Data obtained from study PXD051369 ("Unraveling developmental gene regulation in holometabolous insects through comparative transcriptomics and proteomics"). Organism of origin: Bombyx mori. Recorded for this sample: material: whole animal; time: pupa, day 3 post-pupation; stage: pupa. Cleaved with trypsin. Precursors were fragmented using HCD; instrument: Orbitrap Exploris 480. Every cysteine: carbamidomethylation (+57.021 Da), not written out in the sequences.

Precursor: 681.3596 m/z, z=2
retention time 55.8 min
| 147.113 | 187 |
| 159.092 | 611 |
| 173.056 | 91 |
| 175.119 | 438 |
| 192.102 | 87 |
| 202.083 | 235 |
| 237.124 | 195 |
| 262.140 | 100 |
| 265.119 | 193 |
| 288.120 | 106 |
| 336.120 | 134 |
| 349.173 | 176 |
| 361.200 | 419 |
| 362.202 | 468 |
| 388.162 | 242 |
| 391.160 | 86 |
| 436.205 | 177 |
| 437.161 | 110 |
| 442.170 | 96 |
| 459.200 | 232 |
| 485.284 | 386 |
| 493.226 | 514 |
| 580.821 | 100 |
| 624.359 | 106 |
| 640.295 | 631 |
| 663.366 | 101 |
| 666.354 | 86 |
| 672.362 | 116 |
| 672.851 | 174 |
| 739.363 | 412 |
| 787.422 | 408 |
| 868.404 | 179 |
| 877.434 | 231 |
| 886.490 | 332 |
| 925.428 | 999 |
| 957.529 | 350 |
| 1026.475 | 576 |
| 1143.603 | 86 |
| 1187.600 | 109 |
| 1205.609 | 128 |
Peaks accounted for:
175.12	y(1)+ +R
485.28	y(5)+
580.82	y(10)++
202.08	b(2)+ +SN
388.16	b(3)+ +W
459.20	b(4)+ +A
877.43	b(7)+ +VYR
1187.60	b(11)+
624.36	y(6)-NH3+
787.42	y(7)-NH3+
886.49	y(8)-NH3+
957.53	y(9)-NH3+
1143.60	y(10)-NH3+
442.17	b(4)-NH3+
672.85	precursor-NH3++
159.09	imm(W)
Hits: {"SNWAVYRPGVGR": "90%"}
Modifications: none
Explained intensity: 40%
Bonds covered: 5 of 11
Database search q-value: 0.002
Observed mass: 1360.705 Da
Specificity: one end was not made by the enzyme
Order not fixed by the main ion series: S1-N2, V5-R7, P8-G11